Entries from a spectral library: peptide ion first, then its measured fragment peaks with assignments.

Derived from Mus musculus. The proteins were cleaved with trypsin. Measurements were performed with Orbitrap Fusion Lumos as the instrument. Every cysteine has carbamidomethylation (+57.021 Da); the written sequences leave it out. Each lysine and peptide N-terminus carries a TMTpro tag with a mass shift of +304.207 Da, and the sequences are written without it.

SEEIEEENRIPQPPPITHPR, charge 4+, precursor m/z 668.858
100.896	6	?
102.056	22	imm E
110.072	23	imm H
112.980	7	?
115.087	12	?
175.120	17	y1
210.063	7	?
226.120	11	int(PQ)
230.171	12	?
243.138	7	?
255.146	9	y2-NH3
257.592	6	?
272.174	15	y2
305.215	13	tag ion
323.226	8	?
360.714	15	y6²⁺
409.239	59	y7²⁺
418.304	9	?
451.328	14	?
452.498	7	?
457.765	22	y8²⁺
482.307	7	?
483.315	11	?
484.310	8	?
510.279	14	y4
521.292	25	b2
581.362	8	?
609.350	8	?
622.349	8	a3
623.360	12	y5
649.348	12	?
650.336	100	b3
658.285	7	?
697.367	9	?
703.389	14	y6-NH3
710.386	8	?
710.851	86	b9²⁺
720.417	84	y6
727.430	8	?
753.390	29	?
761.936	9	y13²⁺
763.419	26	b4
767.396	30	b10²⁺
800.442	8	y7-NH3
817.467	64	y7
824.437	9	?
824.924	11	?
826.475	8	?
865.952	36	?
879.949	49	b12²⁺
892.466	8	b5
914.522	42	y8
919.527	12	?
1175.633	29	?
1179.635	10	?
1180.651	53	?
1181.653	61	?
1575.791	10	?
ID confidence: high

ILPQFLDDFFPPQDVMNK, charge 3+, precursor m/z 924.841
101.072	7	imm Q
110.072	6	?
115.087	7	?
120.081	77	imm F
175.120	7	?
187.145	15	?
215.139	7	?
226.119	20	int(PQ)
229.119	6	int(LD)
230.172	8	?
233.167	7	int(FL-CO)
244.095	4	int(QD)
261.162	5	int(FL)
305.216	12	tag ion
314.724	4	?
323.173	5	int(PPQ)
323.235	7	?
341.148	13	int(PQD)
344.147	4	int(LDD)
373.190	5	int(PQF)
378.754	7	?
388.290	5	?
390.306	11	a1
418.301	42	b1
438.201	25	int(PPQD)
440.217	6	int(PQDV)
451.325	16	y1
452.289	6	?
491.217	6	int(FLDD)
530.384	6	?
531.385	100	b2
537.269	7	int(PPQDV)
565.368	19	y2
568.810	5	?
616.840	30	y8²⁺
668.306	5	int(PPQDVM)
696.405	22	y3
716.330	11	int(PQFLDD)
728.508	4	a4
738.352	4	?
756.499	56	b4
782.367	5	?
783.346	4	?
795.479	13	y4
799.380	5	?
823.404	4	?
875.570	6	a5
903.562	18	b5
904.578	8	?
910.500	10	y5
956.418	4	?
969.490	15	?
981.488	4	?
1040.520	16	?
1077.555	9	?
1078.549	11	?
1135.600	13	y7
1136.623	8	?
1177.580	7	?
1232.688	14	y8
1233.675	11	?
1246.707	10	b8
1522.684	5	?
2053.202	4	?
ID confidence: high

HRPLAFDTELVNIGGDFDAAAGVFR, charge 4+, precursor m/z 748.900
102.055	3	imm E
110.072	2	imm H
115.087	2	?
120.081	18	imm F
136.076	2	?
158.093	2	y1-NH3
169.097	2	?
175.119	7	y1
183.114	2	?
200.140	7	int(NI-CO)
214.120	3	int(VN)
228.135	5	int(NI)
230.078	2	int(GGD)
230.172	2	?
235.110	3	int(FD-CO)
263.103	4	int(FD)
305.162	5	y2-NH3
322.188	4	y2
440.282	2	b5²⁺
451.322	3	?
478.279	8	y4
492.175	2	?
513.810	3	b6²⁺
549.315	10	y5
571.327	21	b7²⁺
598.378	2	b2
599.838	3	?
604.336	2	?
607.852	2	?
612.845	6	b8-H2O²⁺
620.352	13	y6
621.850	9	b8²⁺
664.358	5	?
672.375	17	?
677.368	5	b9-H2O²⁺
685.877	4	?
686.373	100	b9²⁺
691.391	25	y7
719.913	2	?
728.917	10	?
733.907	4	b10-H2O²⁺
742.416	2	?
742.915	54	b10²⁺
778.451	2	?
792.449	15	b11²⁺
806.416	15	y8
840.967	2	?
849.471	20	b12²⁺
953.486	12	y9
1012.540	2	?
1068.524	3	?
1125.536	8	y11
1141.646	4	b7
1182.558	25	y12
1184.545	4	?
1215.613	2	?
1216.639	4	?
1217.623	2	?
1295.658	3	?
1330.696	2	?
1343.754	2	?
1371.736	7	b9
1484.817	2	b10
1542.818	2	?
ID confidence: high

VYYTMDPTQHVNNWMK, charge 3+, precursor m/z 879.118
101.072	10	imm Q
104.054	7	imm M
110.072	100	imm H
136.077	14	imm Y
155.083	6	?
159.093	9	imm W
173.151	9	?
175.121	9	?
199.109	7	int(PT)
209.141	13	int(HV-CO)
221.105	9	?
230.171	40	?
237.136	14	int(HV)
249.100	9	?
288.206	10	?
296.125	6	?
305.216	37	tag ion
309.159	11	int(PTQ-H2O)
327.170	8	int(PTQ)
348.124	10	int(TMD)
376.291	24	a1
388.291	10	?
404.285	61	b1
436.232	8	?
451.322	43	y1
464.227	13	int(PTQH)
552.370	7	?
563.295	8	int(PTQHV)
567.351	33	b2
582.362	41	y2
616.833	7	y7²⁺
617.337	7	y7²⁺ isotope
618.007	6	?
668.307	6	?
677.342	7	int(PTQHVN)
702.418	7	a3
730.413	35	b3
748.881	8	?
768.445	22	y3
770.880	6	b10²⁺
772.458	6	?
791.384	6	?
813.451	8	b4-H2O
817.512	22	?
831.461	33	b4
882.499	10	?
962.501	17	b5
996.526	27	y5
1007.499	7	?
1076.512	8	?
1077.531	92	b6
1095.601	16	y6
1139.613	6	?
1232.658	9	y7
1275.634	11	b8
1292.666	6	?
1294.761	14	?
1295.734	9	?
1353.763	6	?
1403.704	12	?
1508.899	6	?
1600.909	9	?
1601.913	31	?
1602.856	12	?
ID confidence: high